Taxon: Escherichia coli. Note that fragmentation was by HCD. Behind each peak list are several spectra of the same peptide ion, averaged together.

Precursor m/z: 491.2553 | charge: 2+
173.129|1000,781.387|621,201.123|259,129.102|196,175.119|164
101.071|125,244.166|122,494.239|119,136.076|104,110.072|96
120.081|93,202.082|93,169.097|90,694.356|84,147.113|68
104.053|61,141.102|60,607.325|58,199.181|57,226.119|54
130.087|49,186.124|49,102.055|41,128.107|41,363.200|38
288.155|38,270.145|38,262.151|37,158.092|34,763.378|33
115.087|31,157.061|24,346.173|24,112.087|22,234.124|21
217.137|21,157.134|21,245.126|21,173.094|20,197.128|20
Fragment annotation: 175.119: y1 +R | 262.151: y2 +S | 363.200: y3 +T | 494.239: y4 +M | 607.325: y5 +I | 694.356: y6 +S | 781.387: y7 +S | 201.123: b2 +TV | 288.155: b3 +S | 158.092: y1-NH3 | 245.126: y2-NH3 | 346.173: y3-NH3 | 763.378: y7-H2O | 270.145: b3-H2O | 173.129: a2 | 104.053: immonium M | 112.087: immonium R-NH3
Leading candidate: TVSSIMTSR
Confidence: almost certain
Other candidates: none found
Mods: none | Bond coverage: 7 of 8 | Organism: Escherichia coli